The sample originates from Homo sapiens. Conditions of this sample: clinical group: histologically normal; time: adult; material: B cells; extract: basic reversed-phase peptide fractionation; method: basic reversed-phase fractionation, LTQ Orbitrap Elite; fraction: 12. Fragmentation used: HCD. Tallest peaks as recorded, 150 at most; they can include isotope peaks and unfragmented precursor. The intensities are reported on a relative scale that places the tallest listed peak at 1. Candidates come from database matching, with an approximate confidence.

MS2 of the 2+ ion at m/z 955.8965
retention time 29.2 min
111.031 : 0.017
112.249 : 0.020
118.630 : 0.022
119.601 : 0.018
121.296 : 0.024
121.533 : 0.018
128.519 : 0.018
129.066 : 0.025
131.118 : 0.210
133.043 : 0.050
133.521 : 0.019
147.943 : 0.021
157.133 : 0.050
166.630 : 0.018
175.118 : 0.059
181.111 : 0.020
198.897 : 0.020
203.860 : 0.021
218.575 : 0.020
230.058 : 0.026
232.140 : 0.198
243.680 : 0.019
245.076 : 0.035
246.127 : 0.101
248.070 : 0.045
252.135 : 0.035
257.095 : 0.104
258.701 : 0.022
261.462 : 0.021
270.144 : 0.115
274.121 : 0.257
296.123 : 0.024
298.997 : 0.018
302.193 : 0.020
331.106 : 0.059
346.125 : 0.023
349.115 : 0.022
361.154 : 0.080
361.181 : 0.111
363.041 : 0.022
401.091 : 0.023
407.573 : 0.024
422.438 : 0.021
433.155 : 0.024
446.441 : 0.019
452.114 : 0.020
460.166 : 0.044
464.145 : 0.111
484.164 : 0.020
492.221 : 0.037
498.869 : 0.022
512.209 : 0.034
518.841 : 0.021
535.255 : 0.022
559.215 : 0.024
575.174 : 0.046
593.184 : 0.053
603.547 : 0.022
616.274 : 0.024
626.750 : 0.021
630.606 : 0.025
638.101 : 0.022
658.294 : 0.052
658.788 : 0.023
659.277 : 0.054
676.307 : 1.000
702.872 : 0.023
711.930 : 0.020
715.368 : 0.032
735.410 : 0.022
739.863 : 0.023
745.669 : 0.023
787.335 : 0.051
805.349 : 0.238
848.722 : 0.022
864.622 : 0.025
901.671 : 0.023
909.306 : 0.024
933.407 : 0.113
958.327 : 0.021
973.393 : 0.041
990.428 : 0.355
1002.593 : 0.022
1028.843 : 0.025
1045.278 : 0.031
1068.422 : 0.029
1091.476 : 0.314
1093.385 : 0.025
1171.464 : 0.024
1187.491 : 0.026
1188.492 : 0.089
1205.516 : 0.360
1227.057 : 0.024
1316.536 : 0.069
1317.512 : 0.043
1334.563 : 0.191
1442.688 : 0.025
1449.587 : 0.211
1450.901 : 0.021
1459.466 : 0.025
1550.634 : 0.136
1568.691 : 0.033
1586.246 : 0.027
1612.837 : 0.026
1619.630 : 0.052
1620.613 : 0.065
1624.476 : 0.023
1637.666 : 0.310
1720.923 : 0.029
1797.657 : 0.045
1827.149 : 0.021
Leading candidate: IC(cam)STDENTGQEPSMEGR (prob. 99%)
Modified residues: carbamidomethylation on C2; Molecular formula: C73H119N23O33S2; Error: +0.1 ppm; Matched intensity: 65%; Bonds covered: 14 of 16; Organism: Homo sapiens; Observed mass: 1909.778 Da; Order not shown by the fragments: I1-C2, P12-S13
Labelled peaks:
mz,ion
133.043,imm(C(cam))
175.118,y1
230.058,int C(cam)S-18
232.140,y2
245.076,int DE
246.127,a2
248.070,int C(cam)S
274.121,b2
331.106,int C(cam)ST-18
346.125,int TDE
349.115,int C(cam)ST
361.154,b3
361.181,y3
433.155,int STDE
460.166,int TDEN
464.145,int C(cam)STD
492.221,y4
559.215,b5-18
658.294,y6-18
659.277,y6-17
676.307,y6
787.335,y7-18
805.349,y7
933.407,y8
973.393,y9-17
990.428,y9
1091.476,y10
1188.492,y11-17
1205.516,y11
1334.563,y12
1449.587,y13
1637.666,y15